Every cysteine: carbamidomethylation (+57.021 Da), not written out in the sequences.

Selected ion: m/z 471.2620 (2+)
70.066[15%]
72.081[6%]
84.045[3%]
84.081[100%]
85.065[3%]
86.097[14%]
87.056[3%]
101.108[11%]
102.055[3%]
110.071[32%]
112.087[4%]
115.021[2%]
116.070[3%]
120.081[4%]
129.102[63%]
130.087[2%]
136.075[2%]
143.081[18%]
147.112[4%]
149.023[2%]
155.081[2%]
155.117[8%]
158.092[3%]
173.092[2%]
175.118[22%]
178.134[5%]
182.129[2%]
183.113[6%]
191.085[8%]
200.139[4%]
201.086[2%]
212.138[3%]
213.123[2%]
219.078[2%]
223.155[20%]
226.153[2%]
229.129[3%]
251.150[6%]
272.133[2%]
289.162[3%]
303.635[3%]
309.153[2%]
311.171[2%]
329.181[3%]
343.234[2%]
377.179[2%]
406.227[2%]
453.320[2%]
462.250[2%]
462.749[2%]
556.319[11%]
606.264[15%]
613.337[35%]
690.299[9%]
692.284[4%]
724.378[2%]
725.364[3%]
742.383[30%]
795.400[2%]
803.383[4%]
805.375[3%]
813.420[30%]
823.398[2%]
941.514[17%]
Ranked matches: {"KAEGPGLNR": "99%"}
Mods: none | Intensity explained: 56% | Cleavages seen: 6 of 8 | Protein: Filamin A (Flna, A0A8I5ZV49) | Species: Rattus norvegicus | Order not fixed by the main ion series: P5-L7
Peak annotations: immonium P 70.066 | immonium E-H2O 84.045 | immonium K-NH3 84.081 | immonium L/I 86.097 | immonium N 87.056 | a(1) 101.108 | immonium E 102.055 | immonium R-NH3 112.087 | y(1)-NH3 158.092 | y(1) 175.118 | b(2)-H2O 182.129 | b(2)-NH3 183.113 | b(2) 200.139 | y(2)-NH3 272.133 | y(2) 289.162 | b(3)-H2O 311.171 | b(3) 329.181 | prec-H2O^2+ 462.250 | prec-NH3^2+ 462.749 | y(5) 556.319 | y(6) 613.337 | y(7)-H2O 724.378 | y(7) 742.383 | y(8) 813.420 | prec 941.514

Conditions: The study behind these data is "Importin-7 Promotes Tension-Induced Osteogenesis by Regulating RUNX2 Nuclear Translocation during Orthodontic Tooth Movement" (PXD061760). The sample originates from Rattus norvegicus. The sample: material: bone marrow mesenchymal stem cells (lysate); pull-down: IgG control; extract: immunoprecipitate. Proteins were proteolysed with trypsin. Measured on Q Exactive. Note that fragments of known charge are reported as if singly charged.